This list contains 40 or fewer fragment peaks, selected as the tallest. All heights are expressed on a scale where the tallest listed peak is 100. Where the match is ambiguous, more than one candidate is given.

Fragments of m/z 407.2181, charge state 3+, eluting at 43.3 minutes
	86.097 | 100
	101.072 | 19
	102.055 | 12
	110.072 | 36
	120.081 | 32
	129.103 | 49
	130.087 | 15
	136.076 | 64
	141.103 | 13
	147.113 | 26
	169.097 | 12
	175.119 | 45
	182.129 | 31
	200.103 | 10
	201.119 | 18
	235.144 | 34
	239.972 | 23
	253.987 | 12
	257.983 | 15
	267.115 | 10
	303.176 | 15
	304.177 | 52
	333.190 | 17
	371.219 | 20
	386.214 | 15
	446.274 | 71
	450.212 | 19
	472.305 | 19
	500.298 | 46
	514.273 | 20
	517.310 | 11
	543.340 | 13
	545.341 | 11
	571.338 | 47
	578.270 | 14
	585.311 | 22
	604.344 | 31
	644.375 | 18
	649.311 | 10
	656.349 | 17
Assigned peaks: 175.12: y1, 303.18: y2, 450.21: y3, 578.27: y4, 649.31: y5, 304.18: b2, 201.12: b3²⁺, 500.30: b4, 571.34: b5, 386.21: y3-CH4SO, 514.27: y4-CH4SO, 585.31: y5-CH4SO, 656.35: y6-CH4SO, 472.31: a4, 543.34: a5, 101.07: immonium Q, 120.08: immonium F
Likeliest peptide: RFPVAAQM[Oxidation]QR, very strong, 99%
PTMs: oxidation on M8
Formula: C52H86N18O14S
Calculated mass: 1218.6292 Da
Bonds covered: 8 of 9
Neutral mass: 1218.632 Da
Order taken from the database: R1-F2

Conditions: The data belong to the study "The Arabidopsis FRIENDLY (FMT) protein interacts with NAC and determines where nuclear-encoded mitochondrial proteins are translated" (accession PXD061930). Organism: Arabidopsis thaliana. Sample details: material: seedlings; time: 8 days growth, 6 h biotin labelling; medium: liquid medium; extract: streptavidin-purified biotinylated proteins, on-bead trypsin digest. The protease here was trypsin. The data come from Q Exactive Plus.